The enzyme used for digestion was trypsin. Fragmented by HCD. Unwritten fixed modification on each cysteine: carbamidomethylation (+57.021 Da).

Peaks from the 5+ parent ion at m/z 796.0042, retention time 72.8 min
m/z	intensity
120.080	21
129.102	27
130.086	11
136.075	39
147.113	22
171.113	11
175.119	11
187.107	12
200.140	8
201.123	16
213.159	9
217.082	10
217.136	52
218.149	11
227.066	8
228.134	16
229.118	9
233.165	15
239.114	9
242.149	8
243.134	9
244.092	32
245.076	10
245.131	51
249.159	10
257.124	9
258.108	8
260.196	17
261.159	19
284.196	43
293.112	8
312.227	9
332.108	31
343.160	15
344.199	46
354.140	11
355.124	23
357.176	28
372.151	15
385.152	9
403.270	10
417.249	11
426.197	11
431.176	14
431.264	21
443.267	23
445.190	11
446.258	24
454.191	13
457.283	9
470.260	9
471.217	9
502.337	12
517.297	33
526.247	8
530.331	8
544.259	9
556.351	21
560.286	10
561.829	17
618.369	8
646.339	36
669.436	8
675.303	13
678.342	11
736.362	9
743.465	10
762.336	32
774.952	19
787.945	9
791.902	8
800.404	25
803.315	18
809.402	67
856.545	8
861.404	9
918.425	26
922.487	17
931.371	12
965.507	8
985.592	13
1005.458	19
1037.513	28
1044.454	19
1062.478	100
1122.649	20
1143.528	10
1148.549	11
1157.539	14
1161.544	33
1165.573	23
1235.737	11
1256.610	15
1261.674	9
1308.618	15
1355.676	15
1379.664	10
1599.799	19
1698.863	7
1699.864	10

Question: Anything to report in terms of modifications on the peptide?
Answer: No, none to report.

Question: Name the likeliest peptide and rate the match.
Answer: MLVVLLQGTREEDDVVSEDLVQQDVQDLYEAGELK
Conf.: 99%

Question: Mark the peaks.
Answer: 809.402 = y7 | 217.136 = a2 | 245.131 = b2 | 344.199 = b3 | 136.075 = imm(Y) | 646.339 = y6 | 517.297 = y5 | 332.108 = internal SED | 1037.513 = y9 | 357.176 = internal QDL | 129.102 = y1-H2O | 800.404 = b14(2+) | 446.258 = y4 | 443.267 = b4 | 1165.573 = y10 | 147.113 = y1 | 556.351 = b5 | 1599.799 = b14 | 260.196 = y2 | 922.487 = y8 | 372.151 = internal QQD | 343.160 = internal QDV | 431.176 = internal VSED | 445.190 = internal SEDL | 1148.549 = y10-NH3 | 130.086 = y1-NH3 | 1379.664 = y12 | 1699.864 = b15 13C | 471.217 = internal VQQD | 312.227 = internal LVV | 669.436 = b6 | 258.108 = internal EAG | 1698.863 = b15